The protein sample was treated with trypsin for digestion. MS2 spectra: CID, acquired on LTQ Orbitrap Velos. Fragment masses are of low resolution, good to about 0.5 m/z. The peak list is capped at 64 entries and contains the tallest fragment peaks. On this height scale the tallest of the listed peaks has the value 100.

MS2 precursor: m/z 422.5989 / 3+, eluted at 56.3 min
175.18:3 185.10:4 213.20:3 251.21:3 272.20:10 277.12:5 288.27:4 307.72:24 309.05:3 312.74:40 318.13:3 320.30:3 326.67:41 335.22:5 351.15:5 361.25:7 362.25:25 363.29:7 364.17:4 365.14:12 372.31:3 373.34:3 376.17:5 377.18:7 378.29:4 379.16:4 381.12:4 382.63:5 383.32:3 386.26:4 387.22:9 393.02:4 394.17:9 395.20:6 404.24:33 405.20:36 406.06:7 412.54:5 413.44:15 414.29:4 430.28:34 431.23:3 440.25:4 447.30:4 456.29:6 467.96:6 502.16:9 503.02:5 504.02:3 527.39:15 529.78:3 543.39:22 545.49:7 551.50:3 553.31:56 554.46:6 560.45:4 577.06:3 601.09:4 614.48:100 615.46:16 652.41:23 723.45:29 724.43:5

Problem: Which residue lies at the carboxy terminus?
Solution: K (lysine).

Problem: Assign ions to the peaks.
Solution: 373.34 is y3, 430.28 is y4, 543.39 is y5, 272.20 is y5 2+, 614.48 is y6, 307.72 is y6 2+, 527.39 is y10 2+, 213.20 is b2, 456.29 is b4, 553.31 is b5, 652.41 is b6, 326.67 is b6 2+, 723.45 is b7, 362.25 is b7 2+, 431.23 is y4 isotope, 554.46 is b5 isotope, 615.46 is y6 isotope, 724.43 is b7 isotope

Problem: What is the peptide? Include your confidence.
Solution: LVQDPVALGLLK
Est. probability: 99%
Other possibilities: none in contention